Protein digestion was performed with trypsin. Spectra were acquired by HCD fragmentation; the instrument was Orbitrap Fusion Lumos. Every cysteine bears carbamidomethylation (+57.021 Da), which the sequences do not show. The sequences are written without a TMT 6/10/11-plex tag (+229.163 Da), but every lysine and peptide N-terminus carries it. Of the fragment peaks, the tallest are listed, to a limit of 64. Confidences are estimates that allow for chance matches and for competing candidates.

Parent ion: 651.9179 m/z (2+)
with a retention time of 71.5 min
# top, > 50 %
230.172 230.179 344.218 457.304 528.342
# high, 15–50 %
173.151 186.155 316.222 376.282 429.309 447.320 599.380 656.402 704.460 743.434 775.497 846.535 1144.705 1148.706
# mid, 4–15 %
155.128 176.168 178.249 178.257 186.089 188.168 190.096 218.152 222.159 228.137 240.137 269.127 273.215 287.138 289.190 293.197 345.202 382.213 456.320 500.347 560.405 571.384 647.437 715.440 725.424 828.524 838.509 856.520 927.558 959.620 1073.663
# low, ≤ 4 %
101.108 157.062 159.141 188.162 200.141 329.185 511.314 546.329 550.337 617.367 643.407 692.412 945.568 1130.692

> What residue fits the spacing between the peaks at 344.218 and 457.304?
Peak-to-peak difference 113.086; matches leucine or isoleucine (L/I), residue mass 113.084.

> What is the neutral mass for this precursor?
1301.821 Da; that is (m/z − 1.00728) times 2.

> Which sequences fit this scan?
NIAAGSLAK
Probability: 0.99

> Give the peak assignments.
344.22 b(1)
230.17 cleaved tag
528.34 b(3)
457.30 b(2)
429.31 a(2)
376.28 y(1)
743.43 b(6)
447.32 y(2)
846.54 y(7)
704.46 y(5)
775.50 y(6)
656.40 b(5)
599.38 b(4)
316.22 a(1)
856.52 b(7)
715.44 a(6)
560.41 y(3)
959.62 y(8)
647.44 y(4)
927.56 b(8)
828.52 y(7)-18
500.35 a(3)
725.42 b(6)-18
571.38 a(4)
838.51 b(7)-18
287.14 internal-AAGS
643.41 precursor-17^2
511.31 b(3)-17
329.19 internal-AGSL

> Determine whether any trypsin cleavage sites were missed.
No, none.

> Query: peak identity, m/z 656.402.
m/z 656.402 represents b(5), namely the first 5 residues (NIAAG), charge 1+.